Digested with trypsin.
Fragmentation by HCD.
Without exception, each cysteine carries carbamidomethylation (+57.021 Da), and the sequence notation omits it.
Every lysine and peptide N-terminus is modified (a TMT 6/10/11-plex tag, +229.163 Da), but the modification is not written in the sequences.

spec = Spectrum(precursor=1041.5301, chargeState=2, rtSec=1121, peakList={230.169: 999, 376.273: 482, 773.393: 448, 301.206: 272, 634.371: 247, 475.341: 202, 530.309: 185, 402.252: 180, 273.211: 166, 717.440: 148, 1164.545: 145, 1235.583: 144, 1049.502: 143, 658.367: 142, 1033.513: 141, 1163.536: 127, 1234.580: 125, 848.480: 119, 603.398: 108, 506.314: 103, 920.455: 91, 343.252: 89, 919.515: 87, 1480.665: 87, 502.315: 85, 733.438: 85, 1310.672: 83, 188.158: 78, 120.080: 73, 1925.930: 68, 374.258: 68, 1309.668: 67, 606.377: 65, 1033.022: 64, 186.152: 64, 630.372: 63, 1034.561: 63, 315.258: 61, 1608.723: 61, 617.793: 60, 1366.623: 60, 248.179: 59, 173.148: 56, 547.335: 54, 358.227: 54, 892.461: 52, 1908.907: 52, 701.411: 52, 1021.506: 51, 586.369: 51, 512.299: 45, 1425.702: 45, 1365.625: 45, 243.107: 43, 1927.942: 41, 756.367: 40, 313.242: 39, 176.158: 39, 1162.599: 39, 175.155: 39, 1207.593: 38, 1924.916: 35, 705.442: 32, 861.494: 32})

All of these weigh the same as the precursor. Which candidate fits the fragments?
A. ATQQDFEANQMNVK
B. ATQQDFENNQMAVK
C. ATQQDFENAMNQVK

Option C: ATQQDFENAMNQVK.

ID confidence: very high
Fragment matches:
mz,ion
376.273,y_1
475.341,y_2
603.398,y_3
717.440,y_4
848.480,y_5
919.515,y_6
1162.599,y_8
1309.668,y_9
301.206,b_1
402.252,b_2
530.309,b_3
658.367,b_4
773.393,b_5
920.455,b_6
1049.502,b_7
1163.536,b_8
1234.580,b_9
1365.625,b_10
586.369,y_3-NH3
512.299,b_3-H2O
756.367,b_5-NH3
273.211,a_1
374.258,a_2
502.315,a_3
630.372,a_4
892.461,a_6
1021.506,a_7
1033.022,prec-NH3++
243.107,internal-NQ
120.080,Imm-F
230.169,whole tag
1164.545,b_8 iso1
1235.583,b_9 iso1
1310.672,y_9 iso1
1366.623,b_10 iso1